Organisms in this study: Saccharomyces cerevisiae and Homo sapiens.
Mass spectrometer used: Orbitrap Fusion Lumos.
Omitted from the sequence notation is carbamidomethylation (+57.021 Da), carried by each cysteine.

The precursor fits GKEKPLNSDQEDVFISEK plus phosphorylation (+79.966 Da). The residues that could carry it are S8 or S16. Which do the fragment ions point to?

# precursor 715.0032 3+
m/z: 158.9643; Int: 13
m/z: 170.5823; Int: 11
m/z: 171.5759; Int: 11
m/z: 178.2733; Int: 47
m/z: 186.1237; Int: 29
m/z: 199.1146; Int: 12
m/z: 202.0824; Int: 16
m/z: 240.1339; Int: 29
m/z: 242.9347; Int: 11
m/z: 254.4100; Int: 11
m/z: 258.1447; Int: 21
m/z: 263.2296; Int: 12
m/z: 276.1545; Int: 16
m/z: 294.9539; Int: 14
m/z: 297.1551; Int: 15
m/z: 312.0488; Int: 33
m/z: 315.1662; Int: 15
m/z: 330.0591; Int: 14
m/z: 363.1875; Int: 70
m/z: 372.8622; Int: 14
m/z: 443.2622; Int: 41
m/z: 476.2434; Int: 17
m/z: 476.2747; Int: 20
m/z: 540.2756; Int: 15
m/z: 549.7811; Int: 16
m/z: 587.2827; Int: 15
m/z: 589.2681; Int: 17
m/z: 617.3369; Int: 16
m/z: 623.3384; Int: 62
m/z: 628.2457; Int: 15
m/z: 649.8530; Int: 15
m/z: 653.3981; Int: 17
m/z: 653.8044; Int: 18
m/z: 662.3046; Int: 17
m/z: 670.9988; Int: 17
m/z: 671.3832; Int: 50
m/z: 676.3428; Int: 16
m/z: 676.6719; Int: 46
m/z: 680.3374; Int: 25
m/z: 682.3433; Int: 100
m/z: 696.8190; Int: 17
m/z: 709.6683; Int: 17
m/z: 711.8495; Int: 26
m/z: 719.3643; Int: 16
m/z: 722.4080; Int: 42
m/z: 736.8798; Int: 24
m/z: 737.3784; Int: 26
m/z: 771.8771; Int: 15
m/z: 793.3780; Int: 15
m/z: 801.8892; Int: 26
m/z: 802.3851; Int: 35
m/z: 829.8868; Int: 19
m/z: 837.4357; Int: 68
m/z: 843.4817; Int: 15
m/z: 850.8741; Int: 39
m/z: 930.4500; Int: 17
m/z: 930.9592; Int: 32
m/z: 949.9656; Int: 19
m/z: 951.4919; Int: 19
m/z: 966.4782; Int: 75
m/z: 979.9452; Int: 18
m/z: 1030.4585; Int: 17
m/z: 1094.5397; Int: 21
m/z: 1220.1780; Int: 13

The observation of y(3) at 363.1875, y(5) at 623.3384 and y(8) at 966.4782 is consistent with S8 and inconsistent with S16. Result: site S8, GKEKPLNS(+79.97)DQEDVFISEK.

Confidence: 99%
Fragment assignments:
682.3433,parent-H3PO4+++
966.4782,y(8)
363.1875,y(3)
837.4357,y(7)
623.3384,y(5)
722.4080,y(6)
443.2622,b(4)
850.8741,y(14)++
802.3851,y(14)-H3PO4++ M+1
930.9592,y(16)-H3PO4++ M+1
186.1237,b(2)
801.8892,y(14)-H3PO4++
711.8495,b(13)-H3PO4++
1094.5397,y(9)
258.1447,y(2)-H2O
476.2747,y(4)
949.9656,b(17)-H3PO4++
951.4919,b(9)-H3PO4
589.2681,b(10)++
653.3981,b(6)
476.2434,b(9)-H3PO4++
696.8190,y(12)-H3PO4++
930.4500,y(16)-H3PO4++
276.1545,y(2)
315.1662,b(3)
297.1551,b(3)-H2O
540.2756,b(10)-H3PO4++